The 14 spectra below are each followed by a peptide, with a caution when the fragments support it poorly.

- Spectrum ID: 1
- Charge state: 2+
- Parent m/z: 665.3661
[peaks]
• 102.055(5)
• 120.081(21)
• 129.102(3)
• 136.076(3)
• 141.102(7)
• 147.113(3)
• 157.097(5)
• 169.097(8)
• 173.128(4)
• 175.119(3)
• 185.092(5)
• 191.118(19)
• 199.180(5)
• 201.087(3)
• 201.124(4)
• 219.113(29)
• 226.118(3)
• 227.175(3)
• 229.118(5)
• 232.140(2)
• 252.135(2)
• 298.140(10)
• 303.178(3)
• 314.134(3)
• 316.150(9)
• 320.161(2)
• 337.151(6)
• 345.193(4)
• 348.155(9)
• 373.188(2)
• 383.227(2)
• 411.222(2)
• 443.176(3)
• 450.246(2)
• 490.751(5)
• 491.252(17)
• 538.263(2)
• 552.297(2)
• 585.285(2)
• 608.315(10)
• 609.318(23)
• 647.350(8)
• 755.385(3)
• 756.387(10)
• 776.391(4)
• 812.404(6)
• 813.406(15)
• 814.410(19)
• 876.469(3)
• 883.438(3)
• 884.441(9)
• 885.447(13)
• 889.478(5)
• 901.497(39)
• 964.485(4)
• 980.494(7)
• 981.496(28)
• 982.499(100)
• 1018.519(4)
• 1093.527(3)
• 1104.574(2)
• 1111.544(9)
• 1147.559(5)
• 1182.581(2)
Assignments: 129.102 [y1-H2O+] | 147.113 [y1+] | 201.124 [a2+] | 229.118 [b2+] | 298.140 [b3-H2O+] | 316.150 [b3+] | 411.222 [b4-H2O+] | 609.318 [b6-H2O+] | 901.497 [y9+]
What it could be:
#1 IDSIPTSALDGIK, probability 90%
Intensity explained: 17%

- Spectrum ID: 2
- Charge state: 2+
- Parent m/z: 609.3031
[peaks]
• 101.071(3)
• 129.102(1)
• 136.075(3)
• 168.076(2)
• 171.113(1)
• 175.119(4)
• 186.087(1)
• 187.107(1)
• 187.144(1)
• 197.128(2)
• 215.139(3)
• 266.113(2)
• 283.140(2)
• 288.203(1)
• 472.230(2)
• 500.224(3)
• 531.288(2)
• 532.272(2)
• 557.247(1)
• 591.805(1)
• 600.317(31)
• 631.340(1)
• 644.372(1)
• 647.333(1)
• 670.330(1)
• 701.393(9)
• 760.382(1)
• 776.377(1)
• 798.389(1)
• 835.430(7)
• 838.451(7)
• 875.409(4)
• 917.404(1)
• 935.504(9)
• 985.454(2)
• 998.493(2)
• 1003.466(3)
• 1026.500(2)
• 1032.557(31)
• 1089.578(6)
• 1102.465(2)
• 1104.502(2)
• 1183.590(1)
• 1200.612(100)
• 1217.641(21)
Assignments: 101.071 [imm. Q] | 175.119 [y1+] | 187.144 [a2+] | 197.128 [b2-H2O+] | 215.139 [b2+] | 288.203 [y2+] | 532.272 [y4+] | 631.340 [y5+] | 760.382 [y6+] | 875.409 [y7+] | 985.454 [y8-H2O+] | 1003.466 [y8+]
What it could be:
#1 LTQDEVDELR, probability 90%
Intensity explained: 9%

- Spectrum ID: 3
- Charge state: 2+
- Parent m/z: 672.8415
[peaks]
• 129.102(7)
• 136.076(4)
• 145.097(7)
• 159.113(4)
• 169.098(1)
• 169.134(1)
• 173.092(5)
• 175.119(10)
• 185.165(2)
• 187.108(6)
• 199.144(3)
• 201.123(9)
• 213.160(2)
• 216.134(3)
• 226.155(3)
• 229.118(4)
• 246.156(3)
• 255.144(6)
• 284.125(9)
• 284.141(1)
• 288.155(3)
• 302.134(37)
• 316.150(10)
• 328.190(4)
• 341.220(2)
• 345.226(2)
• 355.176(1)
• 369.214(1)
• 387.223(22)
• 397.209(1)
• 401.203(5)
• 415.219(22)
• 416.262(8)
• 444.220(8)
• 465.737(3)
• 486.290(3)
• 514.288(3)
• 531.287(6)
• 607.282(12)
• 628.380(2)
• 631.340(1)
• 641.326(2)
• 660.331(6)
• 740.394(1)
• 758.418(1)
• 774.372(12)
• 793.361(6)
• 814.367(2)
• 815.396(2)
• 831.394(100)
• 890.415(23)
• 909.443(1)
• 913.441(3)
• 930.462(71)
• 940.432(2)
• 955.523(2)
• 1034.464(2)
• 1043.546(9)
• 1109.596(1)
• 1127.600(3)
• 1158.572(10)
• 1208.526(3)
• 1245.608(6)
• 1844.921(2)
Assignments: 159.113 [a2+] | 169.098 [b2-H2O+] | 175.119 [y1+] | 185.165 [internal IV-CO] | 187.108 [b2+] | 201.123 [internal DI-CO] | 213.160 [internal IV] | 229.118 [internal DI] | 246.156 [y2+] | 284.125 [b3-H2O+] | 302.134 [b3+] | 316.150 [internal SDI] | 345.226 [y3+] | 387.223 [a4+] | 397.209 [b4-H2O+] | 415.219 [b4+] | 416.262 [y4+] | 465.737 [y9++] | 486.290 [a5+] | 514.288 [b5+] | 531.287 [y5+] | 660.331 [y6+] | 774.372 [y7+] | 814.367 [y8-NH3+] | 831.394 [y8+] | 913.441 [y9-NH3+] | 930.462 [y9+] | 1043.546 [y10+] | 1158.572 [y11+] | 1245.608 [y12+]
What it could be:
#1 VSDIVGNEDAVAR, probability 99%
Intensity explained: 75%

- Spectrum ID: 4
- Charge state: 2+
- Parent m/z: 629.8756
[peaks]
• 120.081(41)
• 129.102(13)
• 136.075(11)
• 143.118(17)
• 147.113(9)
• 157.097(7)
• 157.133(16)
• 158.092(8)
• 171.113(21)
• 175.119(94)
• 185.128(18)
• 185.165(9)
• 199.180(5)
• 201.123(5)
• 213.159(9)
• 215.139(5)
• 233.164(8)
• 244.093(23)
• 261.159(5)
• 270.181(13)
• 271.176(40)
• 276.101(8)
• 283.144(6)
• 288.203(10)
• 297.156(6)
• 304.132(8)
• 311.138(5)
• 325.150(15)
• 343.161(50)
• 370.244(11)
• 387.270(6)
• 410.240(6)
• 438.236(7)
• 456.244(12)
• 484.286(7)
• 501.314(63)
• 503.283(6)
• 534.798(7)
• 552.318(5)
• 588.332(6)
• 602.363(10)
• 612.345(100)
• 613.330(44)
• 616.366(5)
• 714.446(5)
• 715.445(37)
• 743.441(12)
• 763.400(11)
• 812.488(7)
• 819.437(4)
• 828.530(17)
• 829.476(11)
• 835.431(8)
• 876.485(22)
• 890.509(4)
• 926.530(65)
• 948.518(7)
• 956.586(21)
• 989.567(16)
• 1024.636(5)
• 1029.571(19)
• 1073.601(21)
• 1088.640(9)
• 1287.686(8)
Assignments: 129.102 [y1-H2O+] | 143.118 [a2+] | 147.113 [y1+] | 171.113 [b2+] | 270.181 [b3+] | 503.283 [y5+] | 616.366 [y6+] | 763.400 [y7+] | 812.488 [y8-CH4SO+] | 876.485 [y8+] | 989.567 [y9+] | 1024.636 [y10-CH4SO+] | 1088.640 [y10+]
What it could be:
#1 AVVLLM[Oxidation]LGGIEK, probability 90%
Intensity explained: 14%

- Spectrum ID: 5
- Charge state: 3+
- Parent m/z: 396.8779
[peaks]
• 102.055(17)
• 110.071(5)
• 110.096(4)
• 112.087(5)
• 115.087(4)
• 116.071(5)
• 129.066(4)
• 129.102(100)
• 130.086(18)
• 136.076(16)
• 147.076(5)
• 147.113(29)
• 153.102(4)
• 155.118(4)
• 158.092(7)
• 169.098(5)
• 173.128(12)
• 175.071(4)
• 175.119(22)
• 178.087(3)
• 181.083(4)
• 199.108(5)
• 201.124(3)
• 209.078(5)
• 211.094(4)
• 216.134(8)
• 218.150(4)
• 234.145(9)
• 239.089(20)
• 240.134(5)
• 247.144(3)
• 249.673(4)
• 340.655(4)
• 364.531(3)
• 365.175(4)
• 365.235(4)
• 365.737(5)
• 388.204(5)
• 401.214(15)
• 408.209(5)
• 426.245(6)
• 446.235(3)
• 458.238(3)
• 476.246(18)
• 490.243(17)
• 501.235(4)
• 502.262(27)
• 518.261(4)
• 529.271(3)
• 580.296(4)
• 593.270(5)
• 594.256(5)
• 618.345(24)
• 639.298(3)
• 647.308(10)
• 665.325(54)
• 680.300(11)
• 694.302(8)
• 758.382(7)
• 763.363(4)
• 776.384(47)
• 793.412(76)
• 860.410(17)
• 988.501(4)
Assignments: 102.055 [imm. E] | 129.102 [y1-H2O+] | 130.086 [y1-NH3+] | 147.113 [y1+] | 173.128 [a2+] | 201.124 [b2+] | 218.150 [y2+] | 458.238 [y6-H2O+] | 476.246 [y6+] | 529.271 [y12-H2O++] | 763.363 [y9+] | 860.410 [y10+] | 988.501 [y11+]
What it could be:
#1 LSKPASESGGGAK, probability 99%
Intensity explained: 31%

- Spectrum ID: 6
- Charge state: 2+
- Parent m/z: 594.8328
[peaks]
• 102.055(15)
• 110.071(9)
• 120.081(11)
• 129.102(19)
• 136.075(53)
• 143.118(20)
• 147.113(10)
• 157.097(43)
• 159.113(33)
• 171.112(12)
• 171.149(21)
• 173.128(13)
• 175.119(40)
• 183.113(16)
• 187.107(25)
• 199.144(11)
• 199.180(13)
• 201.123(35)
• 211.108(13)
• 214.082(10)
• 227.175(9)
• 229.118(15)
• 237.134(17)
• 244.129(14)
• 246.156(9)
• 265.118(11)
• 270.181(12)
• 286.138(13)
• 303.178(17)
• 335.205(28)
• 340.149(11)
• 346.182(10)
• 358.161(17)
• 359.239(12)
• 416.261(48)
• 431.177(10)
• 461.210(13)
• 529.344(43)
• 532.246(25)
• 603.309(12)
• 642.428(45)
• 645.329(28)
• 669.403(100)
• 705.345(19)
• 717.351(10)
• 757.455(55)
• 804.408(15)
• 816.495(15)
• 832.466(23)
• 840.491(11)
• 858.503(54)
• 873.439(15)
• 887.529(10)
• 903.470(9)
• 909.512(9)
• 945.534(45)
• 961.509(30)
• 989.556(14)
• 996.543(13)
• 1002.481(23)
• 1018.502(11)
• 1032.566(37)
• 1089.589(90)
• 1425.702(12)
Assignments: 129.102 [a2+] | 157.097 [b2+] | 175.119 [y1+] | 244.129 [b3+] | 303.178 [y2+] | 416.261 [y3+] | 529.344 [y4+] | 642.428 [y5+] | 757.455 [y6+] | 840.491 [y7-H2O+] | 858.503 [y7+] | 945.534 [y8+] | 996.543 [b10-H2O+] | 1032.566 [y9+] | 1089.589 [y10+]
What it could be:
#1 VGSSTDLILQR, probability 99%
Intensity explained: 39%

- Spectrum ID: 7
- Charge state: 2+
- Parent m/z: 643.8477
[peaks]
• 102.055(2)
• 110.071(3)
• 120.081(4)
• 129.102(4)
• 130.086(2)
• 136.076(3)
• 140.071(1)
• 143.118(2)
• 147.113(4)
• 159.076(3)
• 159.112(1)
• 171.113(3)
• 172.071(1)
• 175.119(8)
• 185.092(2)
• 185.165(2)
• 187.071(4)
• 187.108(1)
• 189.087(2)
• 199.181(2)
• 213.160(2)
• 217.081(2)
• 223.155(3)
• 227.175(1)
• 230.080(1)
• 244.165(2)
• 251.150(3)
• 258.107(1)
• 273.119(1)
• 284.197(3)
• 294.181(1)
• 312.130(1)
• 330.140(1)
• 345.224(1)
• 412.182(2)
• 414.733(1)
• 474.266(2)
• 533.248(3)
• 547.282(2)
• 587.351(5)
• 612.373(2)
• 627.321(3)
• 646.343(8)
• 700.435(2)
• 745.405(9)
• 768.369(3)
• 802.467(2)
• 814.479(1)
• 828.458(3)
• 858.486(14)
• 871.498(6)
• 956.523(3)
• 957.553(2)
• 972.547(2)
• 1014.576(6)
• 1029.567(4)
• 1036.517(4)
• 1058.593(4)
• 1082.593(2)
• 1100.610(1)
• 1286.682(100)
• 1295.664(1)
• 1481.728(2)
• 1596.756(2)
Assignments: 172.071 [b2+] | 175.119 [y1+] | 273.119 [b3+] | 312.130 [b4-H2O+] | 330.140 [b4+] | 412.182 [b5-NH3+] | 533.248 [y4+] | 745.405 [y6+] | 858.486 [y7+] | 957.553 [y8+] | 1014.576 [y9+] | 1286.682 [prec+]
What it could be:
#1 NGTGVIVIC[Carbamidomethyl]PTR, probability 99%
Intensity explained: 52%

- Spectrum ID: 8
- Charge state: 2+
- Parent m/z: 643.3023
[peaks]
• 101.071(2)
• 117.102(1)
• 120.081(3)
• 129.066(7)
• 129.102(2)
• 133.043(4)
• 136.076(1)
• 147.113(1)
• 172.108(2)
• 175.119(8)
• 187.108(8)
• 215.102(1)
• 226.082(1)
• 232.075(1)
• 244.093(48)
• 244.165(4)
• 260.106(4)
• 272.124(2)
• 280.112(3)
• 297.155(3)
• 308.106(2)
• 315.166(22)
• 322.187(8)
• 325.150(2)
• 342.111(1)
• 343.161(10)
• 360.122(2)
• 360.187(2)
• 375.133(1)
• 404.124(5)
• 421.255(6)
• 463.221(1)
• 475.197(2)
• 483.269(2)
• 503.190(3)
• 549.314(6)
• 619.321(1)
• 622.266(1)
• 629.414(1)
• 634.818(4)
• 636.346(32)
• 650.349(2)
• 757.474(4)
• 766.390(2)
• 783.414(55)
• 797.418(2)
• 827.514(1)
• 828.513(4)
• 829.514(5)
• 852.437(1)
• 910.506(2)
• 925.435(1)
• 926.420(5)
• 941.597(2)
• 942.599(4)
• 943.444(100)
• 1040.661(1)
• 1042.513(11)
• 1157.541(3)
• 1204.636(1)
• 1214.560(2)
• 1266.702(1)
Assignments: 101.071 [a2+] | 120.081 [imm. F] | 129.066 [b2+] | 133.043 [imm. C(cam)] | 175.119 [y1+] | 187.108 [internal DV-CO] | 215.102 [internal DV] | 226.082 [b3-H2O+] | 244.093 [b3+] | 260.106 [internal VC[Carbamidomethyl]] | 272.124 [internal GDV] | 280.112 [internal C[Carbamidomethyl]F-CO] | 308.106 [internal C[Carbamidomethyl]F] | 315.166 [a4+] | 322.187 [y2+] | 325.150 [b4-H2O+] | 343.161 [b4+] | 375.133 [internal DVC[Carbamidomethyl]] | 421.255 [y3+] | 463.221 [y7-H2O++] | 475.197 [a5+] | 503.190 [b5+] | 549.314 [y4+] | 619.321 [y5-NH3+] | 636.346 [y5+] | 766.390 [y6-NH3+] | 783.414 [y6+] | 925.435 [y7-H2O+] | 926.420 [y7-NH3+] | 943.444 [y7+] | 1042.513 [y8+] | 1157.541 [y9+] | 1214.560 [y10+]
What it could be:
#1 AGDVC[Carbamidomethyl]FSQVFR, probability 99%
Intensity explained: 85%

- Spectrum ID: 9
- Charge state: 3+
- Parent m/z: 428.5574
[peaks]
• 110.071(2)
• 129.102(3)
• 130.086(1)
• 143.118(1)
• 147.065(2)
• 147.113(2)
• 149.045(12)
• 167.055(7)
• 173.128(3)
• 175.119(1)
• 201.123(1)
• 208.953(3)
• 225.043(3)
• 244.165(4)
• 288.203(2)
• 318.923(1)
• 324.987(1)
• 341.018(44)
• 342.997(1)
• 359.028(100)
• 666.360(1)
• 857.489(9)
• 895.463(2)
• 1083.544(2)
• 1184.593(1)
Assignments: 110.071 [imm. H] | 129.102 [y1-H2O+] | 130.086 [y1-NH3+] | 147.113 [y1+] | 173.128 [a2+] | 201.123 [b2+] | 244.165 [y2+] | 666.360 [y6+] | 895.463 [y8+] | 1083.544 [y10+] | 1184.593 [y11+]
What it could be:
#1 VTSTTQGEHVPK, probability 90%
Intensity explained: 11%

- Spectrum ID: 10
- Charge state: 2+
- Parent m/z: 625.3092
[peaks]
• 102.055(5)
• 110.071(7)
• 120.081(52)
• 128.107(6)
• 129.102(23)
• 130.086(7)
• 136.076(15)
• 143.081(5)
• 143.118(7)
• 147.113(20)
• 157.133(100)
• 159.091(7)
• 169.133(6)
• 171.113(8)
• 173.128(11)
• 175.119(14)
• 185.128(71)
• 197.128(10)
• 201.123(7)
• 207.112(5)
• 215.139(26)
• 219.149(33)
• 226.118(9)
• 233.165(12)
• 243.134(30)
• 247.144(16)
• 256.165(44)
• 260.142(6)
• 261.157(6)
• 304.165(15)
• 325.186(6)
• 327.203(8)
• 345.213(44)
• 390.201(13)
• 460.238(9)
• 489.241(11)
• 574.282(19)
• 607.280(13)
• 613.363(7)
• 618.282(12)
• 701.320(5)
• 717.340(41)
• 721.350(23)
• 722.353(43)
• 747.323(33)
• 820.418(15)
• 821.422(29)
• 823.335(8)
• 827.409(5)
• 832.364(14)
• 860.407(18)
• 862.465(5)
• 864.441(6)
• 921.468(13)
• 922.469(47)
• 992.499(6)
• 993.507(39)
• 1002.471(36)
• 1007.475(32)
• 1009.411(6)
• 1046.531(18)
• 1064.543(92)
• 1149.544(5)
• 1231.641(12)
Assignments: 102.055 [imm. E] | 120.081 [imm. F] | 175.119 [y1+] | 215.139 [a2+] | 243.134 [b2+] | 304.165 [y2+] | 390.201 [b3+] | 489.241 [y5+] | 618.282 [y6+] | 747.323 [y7+] | 860.407 [y8+] | 1007.475 [y9+]
What it could be:
#1 LEFIEEGGAER, probability 99%
Intensity explained: 20%

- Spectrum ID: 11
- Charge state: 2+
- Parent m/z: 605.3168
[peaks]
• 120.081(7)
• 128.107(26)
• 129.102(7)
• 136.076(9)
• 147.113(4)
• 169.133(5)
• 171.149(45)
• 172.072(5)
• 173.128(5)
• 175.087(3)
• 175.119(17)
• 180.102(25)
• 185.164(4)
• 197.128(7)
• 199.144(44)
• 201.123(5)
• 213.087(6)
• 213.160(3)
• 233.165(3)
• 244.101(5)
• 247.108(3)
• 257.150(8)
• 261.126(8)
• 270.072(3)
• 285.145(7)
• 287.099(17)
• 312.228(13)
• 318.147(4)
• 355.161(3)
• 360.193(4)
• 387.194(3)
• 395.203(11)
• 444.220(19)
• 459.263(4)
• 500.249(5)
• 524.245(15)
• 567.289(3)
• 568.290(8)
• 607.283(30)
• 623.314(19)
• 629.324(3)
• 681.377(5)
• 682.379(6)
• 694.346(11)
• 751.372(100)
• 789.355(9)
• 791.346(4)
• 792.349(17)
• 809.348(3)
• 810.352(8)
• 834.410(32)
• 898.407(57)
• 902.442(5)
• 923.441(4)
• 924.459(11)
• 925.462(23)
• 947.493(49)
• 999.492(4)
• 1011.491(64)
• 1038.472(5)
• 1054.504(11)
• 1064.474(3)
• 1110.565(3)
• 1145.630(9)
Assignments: -
What it could be: unassigned

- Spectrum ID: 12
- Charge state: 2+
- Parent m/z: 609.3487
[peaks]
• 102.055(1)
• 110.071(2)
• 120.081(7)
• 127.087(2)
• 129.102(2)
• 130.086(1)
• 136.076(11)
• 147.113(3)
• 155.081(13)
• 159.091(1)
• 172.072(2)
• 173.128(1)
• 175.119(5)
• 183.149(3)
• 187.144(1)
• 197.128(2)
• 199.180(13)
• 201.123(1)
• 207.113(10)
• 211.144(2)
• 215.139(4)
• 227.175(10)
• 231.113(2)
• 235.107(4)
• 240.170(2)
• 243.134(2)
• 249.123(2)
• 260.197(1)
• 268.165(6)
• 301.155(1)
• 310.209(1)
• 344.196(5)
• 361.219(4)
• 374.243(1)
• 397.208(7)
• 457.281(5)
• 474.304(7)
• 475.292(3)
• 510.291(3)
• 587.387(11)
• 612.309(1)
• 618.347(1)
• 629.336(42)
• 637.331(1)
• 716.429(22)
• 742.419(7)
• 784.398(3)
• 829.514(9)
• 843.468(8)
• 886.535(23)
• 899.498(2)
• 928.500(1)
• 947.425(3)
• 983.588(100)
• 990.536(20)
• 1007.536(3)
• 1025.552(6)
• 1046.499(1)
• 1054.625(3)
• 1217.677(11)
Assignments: 102.055 [imm. E] | 127.087 [internal PG-CO] | 136.076 [imm. Y] | 155.081 [internal PG] | 173.128 [internal LS-CO] | 175.119 [y1+] | 199.180 [internal IL-CO] | 201.123 [internal LS] | 207.113 [a2+] | 215.139 [internal IE-CO] | 227.175 [internal IL] | 235.107 [b2+] | 243.134 [internal IE] | 268.165 [internal PGI] | 344.196 [y3-NH3+] | 361.219 [y3+] | 397.208 [internal PGIE] | 457.281 [y4-NH3+] | 474.304 [y4+] | 510.291 [internal PGIEI] | 587.387 [y5+] | 716.429 [y6+] | 829.514 [y7+] | 886.535 [y8+] | 983.588 [y9+] | 1054.625 [y10+]
What it could be:
#1 YAPGIEILSVR, probability 99%
Intensity explained: 65%

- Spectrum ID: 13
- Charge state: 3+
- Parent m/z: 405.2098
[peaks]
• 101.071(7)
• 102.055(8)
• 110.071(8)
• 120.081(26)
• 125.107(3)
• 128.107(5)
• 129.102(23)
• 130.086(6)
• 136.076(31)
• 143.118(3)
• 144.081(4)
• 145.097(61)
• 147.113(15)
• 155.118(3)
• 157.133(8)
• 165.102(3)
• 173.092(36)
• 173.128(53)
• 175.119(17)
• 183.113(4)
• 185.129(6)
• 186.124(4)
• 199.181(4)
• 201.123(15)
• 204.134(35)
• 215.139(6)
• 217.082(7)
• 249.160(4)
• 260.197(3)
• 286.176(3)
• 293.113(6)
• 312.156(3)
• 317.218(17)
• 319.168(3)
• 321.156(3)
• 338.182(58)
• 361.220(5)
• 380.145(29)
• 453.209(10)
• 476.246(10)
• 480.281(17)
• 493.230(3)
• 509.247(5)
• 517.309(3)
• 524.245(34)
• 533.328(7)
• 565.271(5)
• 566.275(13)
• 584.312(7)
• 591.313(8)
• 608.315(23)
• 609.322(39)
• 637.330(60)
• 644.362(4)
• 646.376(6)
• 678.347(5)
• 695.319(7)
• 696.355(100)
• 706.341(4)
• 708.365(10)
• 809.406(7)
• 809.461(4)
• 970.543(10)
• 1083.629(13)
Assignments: -
What it could be: unassigned

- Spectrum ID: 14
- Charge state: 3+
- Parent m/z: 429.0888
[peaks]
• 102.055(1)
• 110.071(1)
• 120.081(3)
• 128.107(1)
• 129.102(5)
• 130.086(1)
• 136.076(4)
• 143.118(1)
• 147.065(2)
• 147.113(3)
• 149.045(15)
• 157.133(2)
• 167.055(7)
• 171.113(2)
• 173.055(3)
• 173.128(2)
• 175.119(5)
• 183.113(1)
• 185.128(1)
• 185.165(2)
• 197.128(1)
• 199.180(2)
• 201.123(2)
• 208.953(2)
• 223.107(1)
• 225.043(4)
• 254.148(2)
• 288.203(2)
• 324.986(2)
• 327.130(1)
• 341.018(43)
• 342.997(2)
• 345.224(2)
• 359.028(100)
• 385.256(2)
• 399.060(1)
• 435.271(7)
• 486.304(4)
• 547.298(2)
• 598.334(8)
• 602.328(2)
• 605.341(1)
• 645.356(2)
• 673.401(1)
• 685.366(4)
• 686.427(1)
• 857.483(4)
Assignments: -
What it could be: unknown

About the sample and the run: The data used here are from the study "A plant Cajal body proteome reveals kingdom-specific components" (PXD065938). Material from Nicotiana benthamiana was analysed. The study isolates plant Cajal bodies from Nicotiana benthamiana leaves by fluorescence-activated nuclei and particle sorting of coilin-GFP-labelled particles and profiles them by label-free proteomics against nuclear input and negative-control samples. TurboID proximity labelling with Cajal body proteins as baits, against free TurboID, complements the isolated proteome. The deposited runs are search-engine peak list partitions, each pooling spectra from all samples of one experiment. Protease used: trypsin. Charge deconvolution was applied to those fragments whose charge was readable.